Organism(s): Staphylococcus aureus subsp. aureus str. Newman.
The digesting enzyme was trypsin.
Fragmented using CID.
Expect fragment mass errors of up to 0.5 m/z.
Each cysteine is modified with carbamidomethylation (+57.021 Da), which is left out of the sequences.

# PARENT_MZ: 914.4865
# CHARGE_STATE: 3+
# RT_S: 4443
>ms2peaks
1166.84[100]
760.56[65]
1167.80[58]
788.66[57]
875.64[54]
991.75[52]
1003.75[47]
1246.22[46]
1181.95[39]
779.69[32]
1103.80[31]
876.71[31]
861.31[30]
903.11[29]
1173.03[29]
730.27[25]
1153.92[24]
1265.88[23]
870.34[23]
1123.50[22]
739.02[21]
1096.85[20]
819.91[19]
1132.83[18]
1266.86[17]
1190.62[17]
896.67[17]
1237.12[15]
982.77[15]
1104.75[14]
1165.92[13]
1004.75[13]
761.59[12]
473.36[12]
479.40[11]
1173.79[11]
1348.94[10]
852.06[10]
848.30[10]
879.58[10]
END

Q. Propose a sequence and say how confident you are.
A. AEVK[Label:13C(6)15N(2)]NPTQNISGTQVYQDPAIVQPK[Label:13C(6)15N(2)] (confidence 99%)

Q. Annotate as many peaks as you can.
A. y4 = 479.40 | b14-H2O++ = 730.27 | b14++ or y13-H2O++ = 739.02 | y7 = 760.56 | y7 13C = 761.59 | b15-H2O++ = 779.69 | b15++ = 788.66 | y15++ = 819.91 | b16-H2O++ = 861.31 | b16++ = 870.34 | y8 = 875.64 | b18-H2O++ = 982.77 | b18++ = 991.75 | y9 = 1003.75 | y9 13C = 1004.75 | y20++ = 1096.85 | b10 = 1103.80 | b10 13C = 1104.75 | y21++ = 1153.92 | y10 = 1166.84 | y10 13C = 1167.80 | b22++ = 1181.95 | y11 = 1265.88 | y11 13C = 1266.86 | b13 = 1348.94

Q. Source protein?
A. Bifunctional autolysin (atl, P0C5Z8), residues 64 to 88 (other genes whose proteins hold it: 16).

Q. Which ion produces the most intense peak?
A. m/z 1166.84 is y10: the last 10 residues (YQDPAIVQPK), charge 1+.